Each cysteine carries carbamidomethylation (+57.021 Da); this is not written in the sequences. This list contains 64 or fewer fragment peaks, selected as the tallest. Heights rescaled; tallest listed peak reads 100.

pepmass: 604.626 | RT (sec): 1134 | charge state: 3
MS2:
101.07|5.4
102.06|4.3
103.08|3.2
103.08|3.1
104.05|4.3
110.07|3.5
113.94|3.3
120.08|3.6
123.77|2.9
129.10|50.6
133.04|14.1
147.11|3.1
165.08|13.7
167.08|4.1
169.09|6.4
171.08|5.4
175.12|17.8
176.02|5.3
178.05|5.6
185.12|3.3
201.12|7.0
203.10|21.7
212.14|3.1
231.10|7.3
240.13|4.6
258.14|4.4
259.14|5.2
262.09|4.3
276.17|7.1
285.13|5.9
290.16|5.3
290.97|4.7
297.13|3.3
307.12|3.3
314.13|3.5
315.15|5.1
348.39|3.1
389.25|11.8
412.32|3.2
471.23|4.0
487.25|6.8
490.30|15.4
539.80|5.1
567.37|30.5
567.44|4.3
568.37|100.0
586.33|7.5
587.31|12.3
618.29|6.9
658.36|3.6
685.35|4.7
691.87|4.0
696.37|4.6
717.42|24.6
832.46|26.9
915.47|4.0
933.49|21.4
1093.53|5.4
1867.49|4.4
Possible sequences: {"TEKQMTCTDINTLTR": "secure, 99%"}
Mods: only the fixed ones
Monoisotopic mass: 1810.8553 Da
Intensity explained: 39%
Cleavages seen: 11 of 14
Residues the ladder does not order: T1-E2, K3-Q4, I10-N11
Assigned peaks: y(7) at 832.46; y(6) at 717.42; a(2) at 203.10; y(8) at 933.49; y(1) at 175.12; y(4) at 490.30; immonium C(cam) at 133.04; y(5)-NH3 at 587.31; y(3) at 389.25; y(5)-H2O at 586.33; b(2) at 231.10; y(2) at 276.17; b(5) at 618.29; b(4) at 487.25; immonium Q at 101.07; y(9) at 1093.53; y(2)-NH3 at 259.14; immonium M at 104.05; immonium E at 102.06

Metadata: Origin (species): Homo sapiens. The sample: material: ejaculated spermatozoa. enzyme=trypsin. Fragmentation by HCD.